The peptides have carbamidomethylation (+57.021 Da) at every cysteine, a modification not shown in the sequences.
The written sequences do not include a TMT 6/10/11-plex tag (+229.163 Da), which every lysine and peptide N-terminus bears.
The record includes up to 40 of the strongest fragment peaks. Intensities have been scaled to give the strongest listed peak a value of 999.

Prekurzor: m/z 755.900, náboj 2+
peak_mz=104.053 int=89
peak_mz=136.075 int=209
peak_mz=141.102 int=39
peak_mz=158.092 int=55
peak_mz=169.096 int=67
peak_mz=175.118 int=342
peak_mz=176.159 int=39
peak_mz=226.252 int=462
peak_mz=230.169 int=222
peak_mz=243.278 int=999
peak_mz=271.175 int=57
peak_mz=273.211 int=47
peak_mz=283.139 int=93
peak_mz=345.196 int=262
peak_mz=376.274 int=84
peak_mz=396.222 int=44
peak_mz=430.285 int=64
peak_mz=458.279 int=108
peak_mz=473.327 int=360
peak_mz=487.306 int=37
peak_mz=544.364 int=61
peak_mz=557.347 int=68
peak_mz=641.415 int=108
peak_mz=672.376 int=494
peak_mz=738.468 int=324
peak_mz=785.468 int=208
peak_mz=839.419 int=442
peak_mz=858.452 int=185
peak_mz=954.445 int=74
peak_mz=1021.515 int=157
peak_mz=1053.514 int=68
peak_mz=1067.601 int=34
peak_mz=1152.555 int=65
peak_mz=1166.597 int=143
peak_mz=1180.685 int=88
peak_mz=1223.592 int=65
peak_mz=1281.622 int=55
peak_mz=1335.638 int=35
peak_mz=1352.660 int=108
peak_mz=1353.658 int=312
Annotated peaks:
  104.05 imm. M
  136.08 imm. Y
  158.09 y1-NH3
  175.12 y1
  230.17 cleaved tag
  271.18 y2-NH3
  345.20 b1
  430.29 a2
  458.28 b2
  557.35 b3
  672.38 b4
  839.42 y6
  858.45 b5
  954.45 y7
  1021.52 b6
  1053.51 y8
  1152.56 b7
  1166.60 y9
  1223.59 b8
Sequence: DIVDWYMAIR (secure)
Modifications: only the fixed ones; Chemical formula: C67[13C]4H108N15[15N]O18S; Calculated monoisotopic mass: 1509.7853 Da; Cleavages seen: 9 of 9

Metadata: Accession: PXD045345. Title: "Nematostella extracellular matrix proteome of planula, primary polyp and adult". Material from Nematostella vectensis was analysed. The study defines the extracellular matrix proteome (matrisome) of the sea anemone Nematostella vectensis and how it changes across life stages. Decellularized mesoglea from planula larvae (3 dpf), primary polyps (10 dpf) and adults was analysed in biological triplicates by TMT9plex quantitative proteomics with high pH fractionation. Sample conditions: material: decellularized mesoglea (extracellular matrix). Digest: trypsin. Measurements were performed with Q Exactive as the instrument.